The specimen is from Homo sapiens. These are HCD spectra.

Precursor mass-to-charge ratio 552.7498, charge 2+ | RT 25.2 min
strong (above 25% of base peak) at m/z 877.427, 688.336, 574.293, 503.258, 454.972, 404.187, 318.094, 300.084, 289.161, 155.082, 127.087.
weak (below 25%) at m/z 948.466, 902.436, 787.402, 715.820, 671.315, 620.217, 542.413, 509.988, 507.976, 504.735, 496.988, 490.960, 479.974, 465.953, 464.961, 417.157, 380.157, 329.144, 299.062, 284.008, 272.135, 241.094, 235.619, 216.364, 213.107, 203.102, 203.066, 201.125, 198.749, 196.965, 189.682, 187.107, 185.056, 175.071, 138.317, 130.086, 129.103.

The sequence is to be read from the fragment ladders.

Converting the precursor at m/z 552.7498 (2+) to neutral mass gives 1103.485 Da.

y series, read from the C-terminus, starting from water plus a proton (19.018):
y2 289.161: +270.143 = possibly N + R (order not shown)
y3 404.187: +115.026 = D
y4 503.258: +99.071 = V
y5 574.293: +71.035 = A
y6 688.336: +114.043 = N
y7 787.402: +99.066 = V
y8 902.436: +115.034 = D
From the final y ion to the whole peptide (MH+): 202.06 = possibly D + S (order not shown)

We read the b series from the N-terminus, starting from a proton (1.007):
b2 203.066: +202.059 = possibly A + M, or D + S (order not shown)
b3 318.094: +115.028 = D
b4 417.157: +99.063 = V

Result: <gap 202.059>DVNAVD<gap 270.143>, incomplete where a mass is shown.

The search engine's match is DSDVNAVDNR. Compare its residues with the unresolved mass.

202.059 Da is DS, whose residues add up to 202.059.
270.143 Da is NR, whose residues add up to 270.144.
The peptide's calculated mass is 1103.484 Da.

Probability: 99%
Fragment matches: 289.161 -> y2; 404.187 -> y3; 503.258 -> y4; 574.293 -> y5; 688.336 -> y6; 787.402 -> y7; 902.436 -> y8; 203.066 -> b2; 318.094 -> b3; 417.157 -> b4; 272.135 -> y2-17; 671.315 -> y6-17; 185.056 -> b2-18; 300.084 -> b3-18; 175.071 -> a2; 329.144 -> int DVN